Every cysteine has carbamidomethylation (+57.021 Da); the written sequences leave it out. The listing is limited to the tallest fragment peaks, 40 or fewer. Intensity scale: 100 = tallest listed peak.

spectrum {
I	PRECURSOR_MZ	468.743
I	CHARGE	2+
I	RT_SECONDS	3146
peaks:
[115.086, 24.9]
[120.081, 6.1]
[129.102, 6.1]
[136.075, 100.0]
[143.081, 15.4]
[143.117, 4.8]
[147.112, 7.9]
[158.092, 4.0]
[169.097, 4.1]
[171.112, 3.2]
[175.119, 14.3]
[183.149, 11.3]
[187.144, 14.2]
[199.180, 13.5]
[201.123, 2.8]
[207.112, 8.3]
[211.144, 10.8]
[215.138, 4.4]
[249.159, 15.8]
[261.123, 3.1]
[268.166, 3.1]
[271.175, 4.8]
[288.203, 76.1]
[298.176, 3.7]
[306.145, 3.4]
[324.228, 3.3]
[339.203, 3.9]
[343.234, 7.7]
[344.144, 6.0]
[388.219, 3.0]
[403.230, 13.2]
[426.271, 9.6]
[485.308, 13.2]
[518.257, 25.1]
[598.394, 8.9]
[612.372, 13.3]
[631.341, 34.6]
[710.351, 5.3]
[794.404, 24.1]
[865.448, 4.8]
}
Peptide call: AAIADYQGK
Estimated confidence: strong
Modified residues: none
Molecular formula: C41H65N11O14
Monoisotopic mass: 935.4712 Da
Intensity explained: 34%
Backbone bonds with an ion: 3 of 8
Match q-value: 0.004
Protein match: Dynein axonemal heavy chain 6 (DNAH6, Q9C0G6)
Organism: Homo sapiens
Stretches of unproven order: I3-G8
Peak assignments:
- a2, 115.086
- y1-H2O, 129.102
- imm(Y), 136.075
- b2, 143.081
- y1, 147.112
- y7, 794.404
- y8, 865.448

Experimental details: Sample: Homo sapiens. Sample details: strain: OSU-CLL; material: cells; treatment: alkyne-tagged analog 19; time: 2 h; extract: click-chemistry biotin azide streptavidin pull-down, tryptic digest. The peptides come from proteins digested with trypsin. Fragmentation was carried out by HCD, with Orbitrap Fusion Lumos as the instrument.